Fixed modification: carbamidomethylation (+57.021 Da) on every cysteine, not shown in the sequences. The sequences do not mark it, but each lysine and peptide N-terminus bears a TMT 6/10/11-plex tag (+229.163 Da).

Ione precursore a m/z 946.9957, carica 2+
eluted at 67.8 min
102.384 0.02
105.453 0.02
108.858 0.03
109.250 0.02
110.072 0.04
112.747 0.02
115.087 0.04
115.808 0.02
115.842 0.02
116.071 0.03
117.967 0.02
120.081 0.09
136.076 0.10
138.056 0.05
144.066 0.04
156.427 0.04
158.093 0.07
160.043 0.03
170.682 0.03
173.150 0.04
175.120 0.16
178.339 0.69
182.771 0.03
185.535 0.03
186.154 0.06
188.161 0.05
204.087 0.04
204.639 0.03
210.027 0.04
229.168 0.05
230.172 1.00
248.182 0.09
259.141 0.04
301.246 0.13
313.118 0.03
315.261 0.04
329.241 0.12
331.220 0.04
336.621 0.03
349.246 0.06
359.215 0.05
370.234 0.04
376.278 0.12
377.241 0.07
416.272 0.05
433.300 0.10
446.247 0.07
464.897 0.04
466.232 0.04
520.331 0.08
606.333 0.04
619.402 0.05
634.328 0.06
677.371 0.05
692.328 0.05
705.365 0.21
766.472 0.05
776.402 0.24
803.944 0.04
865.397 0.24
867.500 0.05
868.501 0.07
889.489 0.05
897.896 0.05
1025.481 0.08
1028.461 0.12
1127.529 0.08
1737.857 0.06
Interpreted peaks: {"y1 +K": 376.278, "y2 +G": 433.300, "y3 +S": 520.331, "y4 +V": 619.402, "y5 +F": 766.472, "b1 +V": 329.241, "b2 +S": 416.272, "b6": 865.397, "b7 +Y": 1028.461, "b8 +V": 1127.529, "a1": 301.246, "immonium F": 120.081, "immonium Y": 136.076, "tag ion": 230.172}
Candidate: VSSSCDYVFVSGK (prob. 98%)
Modified residues: only the fixed ones
Elemental formula: C78[13C]8H135N17[15N]2O26S
Calculated mass: 1891.9755 Da
Share of listed intensity explained: 40%
Bond coverage: 9 of 12
Order not fixed by the main ion series: S3-D6

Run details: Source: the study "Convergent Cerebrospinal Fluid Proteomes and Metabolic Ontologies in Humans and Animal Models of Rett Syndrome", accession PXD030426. The study covers Homo sapiens and Rattus norvegicus. Proteolysis was carried out with trypsin. Instrument: Orbitrap Fusion Lumos; fragmentation: HCD.